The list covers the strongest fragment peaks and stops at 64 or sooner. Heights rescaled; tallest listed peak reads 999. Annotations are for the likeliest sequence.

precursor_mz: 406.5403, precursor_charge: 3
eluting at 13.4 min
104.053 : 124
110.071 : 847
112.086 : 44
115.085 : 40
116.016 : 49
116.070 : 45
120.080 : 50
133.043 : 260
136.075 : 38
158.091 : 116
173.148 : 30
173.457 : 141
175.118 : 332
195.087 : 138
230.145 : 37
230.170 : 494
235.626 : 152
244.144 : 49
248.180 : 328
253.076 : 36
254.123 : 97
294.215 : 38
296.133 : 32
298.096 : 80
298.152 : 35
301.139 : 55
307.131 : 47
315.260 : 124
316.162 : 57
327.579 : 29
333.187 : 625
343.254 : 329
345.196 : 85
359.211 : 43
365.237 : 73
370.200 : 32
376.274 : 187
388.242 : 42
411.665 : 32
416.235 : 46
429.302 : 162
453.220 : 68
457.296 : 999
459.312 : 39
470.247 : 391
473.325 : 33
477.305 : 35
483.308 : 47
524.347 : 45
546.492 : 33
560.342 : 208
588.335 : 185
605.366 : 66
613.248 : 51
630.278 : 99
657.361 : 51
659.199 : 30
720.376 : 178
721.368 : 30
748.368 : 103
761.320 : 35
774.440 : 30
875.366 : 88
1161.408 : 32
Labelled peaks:
- 104.053: immonium M
- 110.071: immonium H
- 112.086: immonium R-NH3
- 133.043: immonium C(cam)
- 158.091: y1-NH3
- 175.118: y1
- 195.087: internal-HG
- 230.170: intact tag
- 235.626: y4^2
- 296.133: internal-HGT
- 298.096: internal-C(+57.02)H
- 307.131: y5-NH3^2
- 315.260: a1
- 316.162: y3-NH3
- 333.187: y3
- 343.254: b1
- 429.302: a2
- 453.220: y4-NH3
- 457.296: b2
- 470.247: y4
- 560.342: a3
- 588.335: b3
- 613.248: y5-NH3
- 630.278: y5
- 720.376: a4
- 748.368: b4
- 761.320: y6
- 875.366: y7
Possible peptides:
* (+229.16)-LNMC(+57.02)HGTR (confident)
Modifications: a TMT 6/10/11-plex tag on the N-terminus and carbamidomethylation on C4 | Chemical formula: C46[13C]4H85N16[15N]O14S2 | Calculated monoisotopic mass: 1216.6008 Da | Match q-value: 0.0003 | Observed mass: 1216.599 Da

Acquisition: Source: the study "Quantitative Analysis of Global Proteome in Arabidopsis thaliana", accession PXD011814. The sample analysed here came from Arabidopsis thaliana. Enzyme used for proteolysis: trypsin. Mass spectrometer Q Exactive, fragmentation HCD.